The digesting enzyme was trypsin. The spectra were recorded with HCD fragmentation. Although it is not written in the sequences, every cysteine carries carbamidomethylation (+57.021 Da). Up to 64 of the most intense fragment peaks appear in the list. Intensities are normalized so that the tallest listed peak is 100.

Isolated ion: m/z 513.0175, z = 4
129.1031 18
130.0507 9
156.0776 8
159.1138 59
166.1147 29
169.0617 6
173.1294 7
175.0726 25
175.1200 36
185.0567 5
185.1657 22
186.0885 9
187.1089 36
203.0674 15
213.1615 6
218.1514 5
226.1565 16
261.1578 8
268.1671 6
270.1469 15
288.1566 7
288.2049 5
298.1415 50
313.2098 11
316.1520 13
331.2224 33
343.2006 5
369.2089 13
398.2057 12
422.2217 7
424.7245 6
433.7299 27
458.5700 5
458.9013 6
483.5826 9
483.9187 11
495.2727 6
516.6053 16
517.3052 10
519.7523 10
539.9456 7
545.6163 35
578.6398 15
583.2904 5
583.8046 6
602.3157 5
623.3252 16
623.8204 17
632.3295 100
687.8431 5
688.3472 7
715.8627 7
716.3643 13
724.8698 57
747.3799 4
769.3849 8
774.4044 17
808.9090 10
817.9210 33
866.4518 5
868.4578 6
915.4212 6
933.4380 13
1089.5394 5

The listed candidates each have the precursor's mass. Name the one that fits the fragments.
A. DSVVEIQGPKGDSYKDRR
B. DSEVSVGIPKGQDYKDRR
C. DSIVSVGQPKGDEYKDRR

Choice C, DSIVSVGQPKGDEYKDRR. Matches among the b and y ions: 5 for A, 5 for B and 18 for C.

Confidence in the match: very high
Assignments:
m/z 175.12: y1
m/z 331.22: y2
m/z 166.11: y2^2
m/z 369.21: y5^2
m/z 866.45: y6
m/z 433.73: y6^2
m/z 519.75: y8^2
m/z 583.80: y9^2
m/z 632.33: y10^2
m/z 724.87: y12^2
m/z 483.58: y12^3
m/z 774.40: y13^2
m/z 516.61: y13^3
m/z 817.92: y14^2
m/z 545.62: y14^3
m/z 578.64: y15^3
m/z 203.07: b2
m/z 316.15: b3
m/z 313.21: y2-H2O
m/z 424.72: y6-H2O^2
m/z 623.33: y10-H2O^2
m/z 623.82: y10-NH3^2
m/z 687.84: y11-NH3^2
m/z 715.86: y12-H2O^2
m/z 808.91: y14-H2O^2
m/z 185.06: b2-H2O
m/z 298.14: b3-H2O
m/z 769.38: b8-NH3
m/z 175.07: a2
m/z 288.16: a3
m/z 159.11: VS-CO internal
m/z 185.17: IV-CO internal
m/z 186.09: GQ internal
m/z 187.11: VS internal
m/z 213.16: IV internal
m/z 226.16: PK internal
m/z 343.20: VSVG internal
m/z 398.21: PKGD internal
m/z 483.92: y12^3 iso1
m/z 688.35: y11-NH3^2 iso1
m/z 716.36: y12-H2O^2 iso1